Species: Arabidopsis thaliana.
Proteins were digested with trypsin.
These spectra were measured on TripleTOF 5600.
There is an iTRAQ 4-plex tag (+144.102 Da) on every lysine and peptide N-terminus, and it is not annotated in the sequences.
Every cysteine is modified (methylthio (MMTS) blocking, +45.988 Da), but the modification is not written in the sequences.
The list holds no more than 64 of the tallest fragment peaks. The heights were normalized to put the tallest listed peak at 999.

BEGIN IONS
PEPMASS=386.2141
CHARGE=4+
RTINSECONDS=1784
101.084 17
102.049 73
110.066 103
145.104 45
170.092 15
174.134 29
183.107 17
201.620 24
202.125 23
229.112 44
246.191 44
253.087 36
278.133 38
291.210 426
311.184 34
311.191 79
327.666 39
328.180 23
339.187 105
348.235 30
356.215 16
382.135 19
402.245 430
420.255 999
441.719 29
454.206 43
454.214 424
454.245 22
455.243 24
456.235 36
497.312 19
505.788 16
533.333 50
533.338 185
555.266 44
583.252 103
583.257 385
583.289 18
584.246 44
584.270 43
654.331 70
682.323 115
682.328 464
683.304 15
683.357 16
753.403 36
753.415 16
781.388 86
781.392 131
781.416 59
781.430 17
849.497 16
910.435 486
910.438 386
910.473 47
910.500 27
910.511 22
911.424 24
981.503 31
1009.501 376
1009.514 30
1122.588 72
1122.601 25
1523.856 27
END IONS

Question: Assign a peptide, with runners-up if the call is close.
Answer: GHDEVVEVIEK, confident

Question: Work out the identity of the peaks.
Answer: 174.134 -> a1, 291.210 -> y1, 311.191 -> a2, 339.187 -> b2, 382.135 -> internal HDE, 402.245 -> y2-H2O, 420.255 -> y2, 454.214 -> b3, 533.338 -> y3, 583.257 -> b4, 654.331 -> a5, 682.328 -> b5, 781.392 -> b6, 910.438 -> b7, 981.503 -> a8, 1009.501 -> b8, 1122.588 -> b9

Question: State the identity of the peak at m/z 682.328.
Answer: m/z 682.328 corresponds to b5, i.e. the first 5 residues (GHDEV), charge 1+.